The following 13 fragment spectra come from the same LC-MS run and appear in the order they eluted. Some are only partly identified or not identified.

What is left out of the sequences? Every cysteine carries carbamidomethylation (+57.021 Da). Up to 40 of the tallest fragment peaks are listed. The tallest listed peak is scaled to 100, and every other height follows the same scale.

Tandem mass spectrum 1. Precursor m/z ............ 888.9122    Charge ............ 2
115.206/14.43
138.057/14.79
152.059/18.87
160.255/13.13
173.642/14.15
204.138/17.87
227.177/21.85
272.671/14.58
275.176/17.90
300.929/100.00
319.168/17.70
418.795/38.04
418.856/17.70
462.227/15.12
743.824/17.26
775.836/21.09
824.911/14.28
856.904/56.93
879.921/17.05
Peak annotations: 204.138: y2 | 275.176: y3 | 227.177: b2 | 856.904: p-CH4SO++
Candidate peptides:
1) IIVM[+15.9949]HEDGSM[+15.9949]NENAGK, probability 60%
2) none of these, probability 40%

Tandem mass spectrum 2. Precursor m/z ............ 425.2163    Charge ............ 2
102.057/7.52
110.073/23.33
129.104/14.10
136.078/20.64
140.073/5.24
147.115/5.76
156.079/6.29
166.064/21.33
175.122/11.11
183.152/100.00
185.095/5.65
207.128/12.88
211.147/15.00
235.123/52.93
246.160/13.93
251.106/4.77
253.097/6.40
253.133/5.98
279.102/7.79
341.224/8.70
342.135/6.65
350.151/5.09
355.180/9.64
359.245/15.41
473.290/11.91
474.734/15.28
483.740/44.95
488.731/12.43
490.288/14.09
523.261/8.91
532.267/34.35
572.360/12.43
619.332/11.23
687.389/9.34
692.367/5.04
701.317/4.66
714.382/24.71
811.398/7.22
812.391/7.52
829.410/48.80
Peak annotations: 175.122: y1 | 246.160: y2 | 359.245: y3 | 490.288: y4 | 619.332: y5 | 342.135: b3-H2O | 102.057: a1
Candidate peptides:
1) ETEMLAR, probability 90%
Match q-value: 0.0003

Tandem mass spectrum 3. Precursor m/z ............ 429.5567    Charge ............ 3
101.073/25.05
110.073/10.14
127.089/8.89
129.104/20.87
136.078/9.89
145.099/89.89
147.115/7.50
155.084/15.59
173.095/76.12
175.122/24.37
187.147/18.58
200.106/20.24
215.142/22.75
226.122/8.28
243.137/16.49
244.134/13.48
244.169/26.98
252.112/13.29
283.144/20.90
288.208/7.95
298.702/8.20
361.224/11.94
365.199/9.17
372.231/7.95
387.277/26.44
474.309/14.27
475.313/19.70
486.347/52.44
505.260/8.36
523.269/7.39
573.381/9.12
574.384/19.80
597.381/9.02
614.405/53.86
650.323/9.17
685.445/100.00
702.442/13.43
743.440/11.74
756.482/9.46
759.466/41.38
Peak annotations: 147.115: y1 | 372.231: y3 | 215.142: b2 | 187.147: a2 | 110.073: immonium H | 136.078: immonium Y
Candidate peptides:
1) LTIYDGHDPQK, probability 90%
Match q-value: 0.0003

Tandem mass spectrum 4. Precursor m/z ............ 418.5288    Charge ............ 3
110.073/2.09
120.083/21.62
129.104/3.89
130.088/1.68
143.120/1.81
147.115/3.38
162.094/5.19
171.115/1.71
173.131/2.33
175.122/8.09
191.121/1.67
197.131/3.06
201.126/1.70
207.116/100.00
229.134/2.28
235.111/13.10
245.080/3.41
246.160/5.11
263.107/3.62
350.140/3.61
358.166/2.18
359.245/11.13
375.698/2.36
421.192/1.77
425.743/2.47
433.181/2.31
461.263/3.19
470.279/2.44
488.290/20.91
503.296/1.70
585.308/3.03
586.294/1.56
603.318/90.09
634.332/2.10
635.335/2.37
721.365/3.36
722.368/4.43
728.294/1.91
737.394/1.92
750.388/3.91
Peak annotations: 147.115: y1 | 421.192: y4 | 728.294: y6 | 433.181: y7++ | 130.088: y1-NH3 | 110.073: immonium H | 120.083: immonium F
Candidate peptides:
1) QIFHCFGCGK, probability 90%
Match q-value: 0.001

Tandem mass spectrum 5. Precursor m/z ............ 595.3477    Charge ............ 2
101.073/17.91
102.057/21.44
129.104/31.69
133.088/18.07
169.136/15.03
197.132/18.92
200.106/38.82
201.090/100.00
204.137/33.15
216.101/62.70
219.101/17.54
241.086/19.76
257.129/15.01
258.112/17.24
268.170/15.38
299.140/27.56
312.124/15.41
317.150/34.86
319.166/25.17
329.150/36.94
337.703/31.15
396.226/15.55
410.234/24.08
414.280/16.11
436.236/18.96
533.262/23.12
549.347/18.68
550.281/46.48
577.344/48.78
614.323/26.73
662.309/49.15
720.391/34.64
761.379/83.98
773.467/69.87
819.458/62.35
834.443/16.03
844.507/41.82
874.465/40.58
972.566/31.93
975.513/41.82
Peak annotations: 436.236: y4 | 550.281: y5 | 720.391: y7 | 819.458: y8 | 410.234: y8++ | 533.262: y5-NH3
Candidate peptides:
1) [+42.0106]-TVKVGINGFGR, probability 75%
2) TVK[+42.0106]VGINGFGR, probability 15%
Likely also present: KVSVYPVAQEA (2+, m/z 595.83): 219.101: y2 | 414.280: b4 | 577.344: b5 | 614.323: y6 | 773.467: b7 | 844.507: b8 | 972.566: b9

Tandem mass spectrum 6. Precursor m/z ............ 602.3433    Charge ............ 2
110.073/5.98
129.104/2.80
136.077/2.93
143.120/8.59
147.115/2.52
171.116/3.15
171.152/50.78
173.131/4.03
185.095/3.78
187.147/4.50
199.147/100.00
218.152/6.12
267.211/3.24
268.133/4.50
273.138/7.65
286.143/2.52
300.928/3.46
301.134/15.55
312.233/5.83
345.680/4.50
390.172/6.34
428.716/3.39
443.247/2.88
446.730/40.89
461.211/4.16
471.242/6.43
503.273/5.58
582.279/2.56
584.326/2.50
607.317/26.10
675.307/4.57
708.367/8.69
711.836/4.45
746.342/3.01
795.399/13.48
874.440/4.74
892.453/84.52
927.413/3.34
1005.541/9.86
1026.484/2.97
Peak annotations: 147.115: y1 | 218.152: y2 | 607.317: y5 | 708.367: y6 | 795.399: y7 | 892.453: y8 | 446.730: y8++ | 1005.541: y9 | 503.273: y9++ | 199.147: b2 | 312.233: b3 | 129.104: y1-H2O | 345.680: y6-H2O++ | 874.440: y8-H2O | 171.152: a2 | 185.095: internal-PS | 268.133: internal-PST-H2O | 286.143: internal-PST | 390.172: internal-PYE | 461.211: internal-PYEA | 675.307: internal-PSTPYE | 136.077: immonium Y
Candidate peptides:
1) VVIPSTPYEAK, probability 99%
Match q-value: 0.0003

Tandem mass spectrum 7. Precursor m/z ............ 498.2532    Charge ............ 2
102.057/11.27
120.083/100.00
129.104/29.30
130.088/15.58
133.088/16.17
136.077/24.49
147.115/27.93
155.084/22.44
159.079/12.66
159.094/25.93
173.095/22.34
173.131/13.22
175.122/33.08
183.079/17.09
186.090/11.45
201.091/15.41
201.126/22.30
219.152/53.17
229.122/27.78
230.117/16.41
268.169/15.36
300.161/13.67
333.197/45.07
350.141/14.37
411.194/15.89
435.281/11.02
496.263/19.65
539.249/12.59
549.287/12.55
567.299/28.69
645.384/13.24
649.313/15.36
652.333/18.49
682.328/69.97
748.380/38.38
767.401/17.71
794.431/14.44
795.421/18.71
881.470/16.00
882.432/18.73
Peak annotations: 147.115: y1 | 333.197: y2 | 496.263: y3 | 567.299: y4 | 682.328: y5 | 795.421: y6 | 201.091: b2 | 129.104: y1-H2O | 130.088: y1-NH3 | 549.287: y4-H2O | 183.079: b2-H2O | 411.194: b4-H2O | 102.057: a1 | 173.095: a2 | 300.161: internal-AID | 350.141: internal-DAY | 136.077: immonium Y | 159.094: immonium W
Candidate peptides:
1) EAIDAYWK, probability 99%
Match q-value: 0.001

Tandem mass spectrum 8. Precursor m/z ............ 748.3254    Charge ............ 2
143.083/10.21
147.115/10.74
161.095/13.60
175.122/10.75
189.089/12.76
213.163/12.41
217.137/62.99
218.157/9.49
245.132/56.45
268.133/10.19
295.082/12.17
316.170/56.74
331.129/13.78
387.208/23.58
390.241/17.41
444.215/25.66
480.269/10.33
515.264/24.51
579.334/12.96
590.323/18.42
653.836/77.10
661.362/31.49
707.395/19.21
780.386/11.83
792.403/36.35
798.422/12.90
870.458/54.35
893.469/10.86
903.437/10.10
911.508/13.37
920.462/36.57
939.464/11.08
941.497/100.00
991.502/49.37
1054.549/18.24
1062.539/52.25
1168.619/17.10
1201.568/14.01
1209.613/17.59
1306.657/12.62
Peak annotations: 175.122: y1 | 939.464: y9 | 1201.568: y11 | 295.082: b2
Candidate peptides:
1) M[+15.9949]M[+15.9949]FDGSSIDGFTR, probability 90%
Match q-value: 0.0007

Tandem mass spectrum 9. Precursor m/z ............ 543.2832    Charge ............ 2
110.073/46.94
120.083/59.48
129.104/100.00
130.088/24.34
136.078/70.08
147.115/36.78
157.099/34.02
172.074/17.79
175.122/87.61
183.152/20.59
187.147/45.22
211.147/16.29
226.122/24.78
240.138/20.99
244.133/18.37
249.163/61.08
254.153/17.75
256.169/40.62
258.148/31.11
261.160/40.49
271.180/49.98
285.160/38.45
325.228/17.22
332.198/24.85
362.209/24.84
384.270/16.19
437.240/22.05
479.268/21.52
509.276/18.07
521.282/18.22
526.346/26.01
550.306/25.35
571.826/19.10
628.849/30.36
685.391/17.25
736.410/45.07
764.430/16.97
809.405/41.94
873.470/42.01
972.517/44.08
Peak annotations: 147.115: y1 | 362.209: y3 | 509.276: y4 | 809.405: y6 | 130.088: y1-NH3 | 258.148: y2-NH3 | 249.163: a2 | 120.083: immonium F | 136.078: immonium Y
Candidate peptides:
1) IYNWFSQK, probability 99%
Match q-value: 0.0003

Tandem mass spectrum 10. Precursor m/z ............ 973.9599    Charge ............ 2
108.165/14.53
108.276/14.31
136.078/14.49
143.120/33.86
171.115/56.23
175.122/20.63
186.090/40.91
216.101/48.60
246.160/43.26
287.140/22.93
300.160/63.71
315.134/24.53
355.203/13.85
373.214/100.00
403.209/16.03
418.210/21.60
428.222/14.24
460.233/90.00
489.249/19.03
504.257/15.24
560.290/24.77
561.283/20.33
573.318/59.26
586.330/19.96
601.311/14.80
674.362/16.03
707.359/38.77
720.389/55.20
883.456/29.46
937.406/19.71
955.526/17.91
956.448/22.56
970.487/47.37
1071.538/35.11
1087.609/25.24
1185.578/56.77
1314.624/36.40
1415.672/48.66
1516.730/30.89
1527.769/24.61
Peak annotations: 175.122: y1 | 403.209: y3 | 460.233: y4 | 573.318: y5 | 720.389: y6 | 883.456: y7 | 970.487: y8 | 1071.538: y9 | 1185.578: y10 | 1314.624: y11 | 1415.672: y12 | 1516.730: y13 | 171.115: b2 | 300.160: b3 | 143.120: a2 | 216.101: internal-NT | 136.078: immonium Y
Candidate peptides:
1) GLEMTTENTSYFLGNNR, probability 99%
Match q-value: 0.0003

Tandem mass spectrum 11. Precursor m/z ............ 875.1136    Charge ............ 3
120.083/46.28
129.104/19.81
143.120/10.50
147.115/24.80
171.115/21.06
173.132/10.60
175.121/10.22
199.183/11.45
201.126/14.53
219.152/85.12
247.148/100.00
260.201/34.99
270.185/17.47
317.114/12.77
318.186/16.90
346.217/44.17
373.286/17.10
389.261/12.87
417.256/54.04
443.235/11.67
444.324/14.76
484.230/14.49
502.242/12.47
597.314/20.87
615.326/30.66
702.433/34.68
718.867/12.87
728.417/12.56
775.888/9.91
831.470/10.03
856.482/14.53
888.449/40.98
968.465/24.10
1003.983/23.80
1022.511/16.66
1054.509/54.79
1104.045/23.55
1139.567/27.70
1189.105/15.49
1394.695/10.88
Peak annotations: 147.115: y1 | 260.201: y2 | 373.286: y3 | 444.324: y4 | 1394.695: y12 | 888.449: y16++ | 1003.983: y18++ | 1054.509: y19++ | 1104.045: y20++ | 1139.567: y21++ | 1189.105: y22++ | 247.148: b2 | 346.217: b3 | 417.256: b4 | 968.465: b18++ | 129.104: y1-H2O | 1022.511: y19-CH4SO++ | 219.152: a2 | 389.261: a4 | 143.120: internal-VA-CO | 171.115: internal-VA | 173.132: internal-VT-CO | 201.126: internal-VT | 270.185: internal-VVA | 120.083: immonium F
Candidate peptides:
1) FVVAVTACPNGIAHTYM[+15.9949]SEDALLK, probability 90%
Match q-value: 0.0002

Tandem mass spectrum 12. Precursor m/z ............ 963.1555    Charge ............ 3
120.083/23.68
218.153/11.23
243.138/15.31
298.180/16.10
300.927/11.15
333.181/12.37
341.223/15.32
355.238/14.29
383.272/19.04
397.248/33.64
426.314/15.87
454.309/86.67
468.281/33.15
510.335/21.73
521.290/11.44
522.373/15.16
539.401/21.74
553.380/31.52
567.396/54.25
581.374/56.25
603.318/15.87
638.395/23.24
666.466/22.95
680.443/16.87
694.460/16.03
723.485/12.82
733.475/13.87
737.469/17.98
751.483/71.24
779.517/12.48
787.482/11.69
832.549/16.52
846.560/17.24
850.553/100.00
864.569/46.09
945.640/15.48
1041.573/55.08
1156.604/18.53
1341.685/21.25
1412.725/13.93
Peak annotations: 218.153: y2 | 333.181: y3 | 603.318: y6 | 1041.573: y10 | 521.290: y10++ | 1156.604: y11 | 1341.685: y13 | 1412.725: y14 | 243.138: b2 | 120.083: immonium F
Candidate peptides:
1) IELANENACFISIAGQDPDLLNGVDAK, probability 90%
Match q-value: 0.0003

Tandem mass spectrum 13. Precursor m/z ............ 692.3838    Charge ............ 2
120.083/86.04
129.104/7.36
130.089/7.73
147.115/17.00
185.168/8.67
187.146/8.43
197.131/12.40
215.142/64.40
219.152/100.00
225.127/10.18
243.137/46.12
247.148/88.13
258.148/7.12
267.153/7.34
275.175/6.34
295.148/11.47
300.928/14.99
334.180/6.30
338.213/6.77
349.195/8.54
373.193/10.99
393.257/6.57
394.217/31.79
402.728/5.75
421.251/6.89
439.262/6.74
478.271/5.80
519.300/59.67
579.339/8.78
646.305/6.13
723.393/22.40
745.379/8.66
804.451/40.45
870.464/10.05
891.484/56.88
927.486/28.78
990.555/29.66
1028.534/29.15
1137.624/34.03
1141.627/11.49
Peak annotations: 147.115: y1 | 275.175: y2 | 519.300: y4 | 723.393: y6 | 870.464: y7 | 927.486: y8 | 1028.534: y9 | 1141.627: y10 | 243.137: b2 | 129.104: y1-H2O | 130.089: y1-NH3 | 258.148: y2-NH3 | 225.127: b2-H2O | 338.213: b3-H2O | 439.262: b4-H2O | 215.142: a2 | 373.193: internal-PFQ | 120.083: immonium F
Candidate peptides:
1) ELLTGFGFPFQK, probability 90%
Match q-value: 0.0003

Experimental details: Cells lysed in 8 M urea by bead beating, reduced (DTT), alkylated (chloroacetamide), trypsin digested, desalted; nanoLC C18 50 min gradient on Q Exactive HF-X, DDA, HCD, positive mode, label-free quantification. Sample conditions: material: bacterial cells; medium: meat simulation medium; time: exponential growth phase. Digestion was done with trypsin. MS/MS on Q Exactive HF-X, fragmentation by HCD.